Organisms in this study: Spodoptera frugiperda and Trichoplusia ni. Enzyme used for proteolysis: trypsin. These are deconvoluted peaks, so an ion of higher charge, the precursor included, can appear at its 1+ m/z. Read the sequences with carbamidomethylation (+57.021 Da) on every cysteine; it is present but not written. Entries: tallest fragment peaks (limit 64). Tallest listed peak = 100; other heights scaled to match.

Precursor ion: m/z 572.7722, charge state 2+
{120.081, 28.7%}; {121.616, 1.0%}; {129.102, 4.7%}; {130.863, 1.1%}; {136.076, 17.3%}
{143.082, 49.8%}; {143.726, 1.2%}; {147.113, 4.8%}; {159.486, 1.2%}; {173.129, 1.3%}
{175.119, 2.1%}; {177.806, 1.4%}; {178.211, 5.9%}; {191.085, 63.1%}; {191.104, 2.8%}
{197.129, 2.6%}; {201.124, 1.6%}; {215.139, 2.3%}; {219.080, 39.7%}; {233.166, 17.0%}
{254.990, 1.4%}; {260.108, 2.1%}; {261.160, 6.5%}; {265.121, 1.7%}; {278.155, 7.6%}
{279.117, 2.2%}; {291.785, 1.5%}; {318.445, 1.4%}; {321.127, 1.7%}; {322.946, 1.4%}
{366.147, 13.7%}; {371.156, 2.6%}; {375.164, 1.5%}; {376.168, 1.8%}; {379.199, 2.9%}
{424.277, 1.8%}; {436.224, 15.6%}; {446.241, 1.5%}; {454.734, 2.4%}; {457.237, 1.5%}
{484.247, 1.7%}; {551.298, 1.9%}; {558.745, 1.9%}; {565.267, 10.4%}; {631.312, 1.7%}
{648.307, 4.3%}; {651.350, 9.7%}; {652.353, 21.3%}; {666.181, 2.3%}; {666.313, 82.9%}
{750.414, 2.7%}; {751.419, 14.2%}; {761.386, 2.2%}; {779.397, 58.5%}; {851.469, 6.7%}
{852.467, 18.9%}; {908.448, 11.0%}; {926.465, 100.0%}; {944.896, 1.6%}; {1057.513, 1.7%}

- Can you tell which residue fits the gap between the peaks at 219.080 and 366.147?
  That is a gap of 147.067, so it matches phenylalanine (F) (residue mass 147.068).

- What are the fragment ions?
  147.11 (y1+ +K), 278.16 (y2+ +M), 379.20 (y3+ +T), 436.22 (y4+ +G), 565.27 (y5+ +E), 666.31 (y6+ +T), 779.40 (y7+ +L), 926.47 (y8+ +F), 1057.51 (y9+ +M), 219.08 (b2+ +SM), 366.15 (b3+ +F), 129.10 (y1-H2O+), 648.31 (y6-H2O+), 761.39 (y7-H2O+), 908.45 (y8-H2O+), 454.73 (y8-H2O++), 191.09 (a2+), 197.13 (internal-LT-H2O), 215.14 (internal-LT), 233.17 (internal-FL-CO), 261.16 (internal-FL), 279.12 (internal-MF), 120.08 (F immonium)

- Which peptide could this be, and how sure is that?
  SMFLTEGTMK
Conf.: 99%
Competing matches: none